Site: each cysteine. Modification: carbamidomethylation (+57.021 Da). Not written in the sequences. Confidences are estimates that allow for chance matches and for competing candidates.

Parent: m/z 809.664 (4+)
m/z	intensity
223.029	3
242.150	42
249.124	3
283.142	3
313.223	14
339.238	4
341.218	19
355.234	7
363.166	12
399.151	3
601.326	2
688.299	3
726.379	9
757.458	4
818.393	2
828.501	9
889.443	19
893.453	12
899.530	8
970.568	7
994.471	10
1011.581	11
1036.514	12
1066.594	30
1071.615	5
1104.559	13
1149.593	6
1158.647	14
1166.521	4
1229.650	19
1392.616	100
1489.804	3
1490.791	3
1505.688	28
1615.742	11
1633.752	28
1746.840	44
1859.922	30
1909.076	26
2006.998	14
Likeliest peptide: AGLVPLKSDANYFLIQLPEGDNSAEFRDR (probable)
Molecular formula: C144H223N39O46
From protein: Aminotransferase (NVIE_024330, A0A060HMI5)
Position in protein: 285-313
Organism: Nitrososphaera viennensis
Observed mass: 3234.627 Da
Peak assignments: [(242.150, "b3"), (313.223, "a4"), (339.238, "int(PLK)"), (341.218, "b4"), (355.234, "int(LIQ)"), (399.151, "int(PEGD)"), (688.299, "y12-NH3++"), (994.471, "y8"), (1066.594, "b11"), (1166.521, "y10"), (1229.650, "b12"), (1392.616, "y12"), (1489.804, "b14"), (1505.688, "y13"), (1615.742, "y14-H2O"), (1633.752, "y14"), (1746.840, "y15"), (1859.922, "y16"), (2006.998, "y17")]

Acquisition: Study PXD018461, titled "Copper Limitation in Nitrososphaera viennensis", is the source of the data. The specimen is from Nitrososphaera viennensis EN76. The digestion used trypsin. Instrument for these spectra: Q Exactive Plus. The software merged each recognised isotope cluster into one peak at charge 1.